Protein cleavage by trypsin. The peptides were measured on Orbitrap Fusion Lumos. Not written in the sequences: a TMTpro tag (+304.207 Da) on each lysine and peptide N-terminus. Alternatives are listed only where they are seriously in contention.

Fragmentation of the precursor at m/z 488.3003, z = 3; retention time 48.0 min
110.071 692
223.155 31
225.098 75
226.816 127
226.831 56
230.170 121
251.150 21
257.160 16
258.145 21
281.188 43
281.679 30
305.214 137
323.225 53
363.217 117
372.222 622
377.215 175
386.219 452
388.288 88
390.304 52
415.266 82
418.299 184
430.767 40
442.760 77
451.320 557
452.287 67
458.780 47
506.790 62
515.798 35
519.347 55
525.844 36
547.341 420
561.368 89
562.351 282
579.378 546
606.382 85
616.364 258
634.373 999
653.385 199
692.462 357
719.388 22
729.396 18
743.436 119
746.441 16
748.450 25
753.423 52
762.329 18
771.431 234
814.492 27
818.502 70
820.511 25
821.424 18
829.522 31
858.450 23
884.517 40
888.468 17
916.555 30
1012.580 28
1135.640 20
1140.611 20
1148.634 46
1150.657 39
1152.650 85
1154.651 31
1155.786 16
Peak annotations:
451.32 y1 +K
579.38 y2 +Q
692.46 y3 +L
829.52 y4 +H
415.27 y4 2+
916.56 y5 +S
458.78 y5 2+
418.30 b1 +L
547.34 b2 +E
634.37 b3 +S
771.43 b4 +H
386.22 b4 2+
884.52 b5 +L
442.76 b5 2+
1012.58 b6 +Q
506.79 b6 2+
561.37 y2-H2O
562.35 y2-NH3
281.68 y2-NH3 2+
616.36 b3-H2O
753.42 b4-H2O
377.22 b4-H2O 2+
390.30 a1
519.35 a2
606.38 a3
743.44 a4
223.16 internal HL-CO
225.10 internal SH
251.15 internal HL
110.07 imm. H
305.21 intact tag
Top candidate: LESHLQK (firm)
Mods: only the fixed ones; Molecular formula: C53[13C]14H113N13[15N]4O18; Precursor error: -0.7 ppm; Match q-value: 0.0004; Order not fixed by the main ion series: none